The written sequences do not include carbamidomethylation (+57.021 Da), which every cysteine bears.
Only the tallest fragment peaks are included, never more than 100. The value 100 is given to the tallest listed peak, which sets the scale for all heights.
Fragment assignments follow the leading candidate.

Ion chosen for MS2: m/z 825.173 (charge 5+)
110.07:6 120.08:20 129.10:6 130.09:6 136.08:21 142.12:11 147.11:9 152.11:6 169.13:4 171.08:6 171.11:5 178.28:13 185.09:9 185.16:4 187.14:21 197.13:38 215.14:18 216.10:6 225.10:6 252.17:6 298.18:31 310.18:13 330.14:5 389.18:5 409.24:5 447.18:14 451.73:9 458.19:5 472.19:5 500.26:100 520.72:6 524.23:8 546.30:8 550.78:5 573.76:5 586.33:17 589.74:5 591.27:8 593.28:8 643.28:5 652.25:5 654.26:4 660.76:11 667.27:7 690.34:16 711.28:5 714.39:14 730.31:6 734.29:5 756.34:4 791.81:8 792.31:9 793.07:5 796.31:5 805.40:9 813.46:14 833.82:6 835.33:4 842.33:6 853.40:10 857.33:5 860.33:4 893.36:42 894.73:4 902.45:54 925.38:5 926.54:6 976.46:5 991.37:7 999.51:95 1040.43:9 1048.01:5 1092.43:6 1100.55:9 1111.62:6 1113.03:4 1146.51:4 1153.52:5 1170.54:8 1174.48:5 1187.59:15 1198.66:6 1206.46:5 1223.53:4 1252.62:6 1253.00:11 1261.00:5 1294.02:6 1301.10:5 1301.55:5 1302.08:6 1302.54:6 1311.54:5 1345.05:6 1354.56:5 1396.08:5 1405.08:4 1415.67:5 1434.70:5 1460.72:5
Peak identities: 147.11: y1 +K | 310.18: y2 +Y | 409.24: y3 +V | 546.30: y4 +H | 805.40: y6 +CV | 902.45: y7 +P | 451.73: y7++ | 999.51: y8 +P | 500.26: y8++ | 1100.55: y9 +T | 550.78: y9++ | 1187.59: y10 +S | 1460.72: y13 +SSV | 1113.03: y19++ | 1170.54: y20++ +D | 1301.10: y22++ +NF | 215.14: b2 +LT | 129.10: y1-H2O | 130.09: y1-NH3 | 197.13: b2-H2O | 298.18: b3-H2O | 187.14: a2 | 216.10: int. SQ | 225.10: int. SH | 330.14: int. SQN | 389.18: int. PGFS | 591.27: int. PPCVH | 593.28: int. PCVHV | 690.34: int. PPCVHV | 110.07: imm. H | 120.08: imm. F | 136.08: imm. Y
Peptide: LTTPGFSHSCSMSQNFDMFVSHYSSVSTPPCVHVYK, highly likely
Bonds covered: 14 of 35
Organism: Homo sapiens
Observed mass: 4120.829 Da
Order not shown by the fragments: L1-T2, T3-Q14, N15-F16, M18-Y23, S24-V26, C31-V32

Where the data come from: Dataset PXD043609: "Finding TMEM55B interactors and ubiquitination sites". Sample: Homo sapiens. Experimental condition: strain: U2OS; material: cells; genotype: overexpression of TMEM55B-GFP; extract: GFP immunoprecipitation, gel bands. Digestion: trypsin. Mass spectrometer: Orbitrap Fusion Lumos. Fragmentation method: HCD.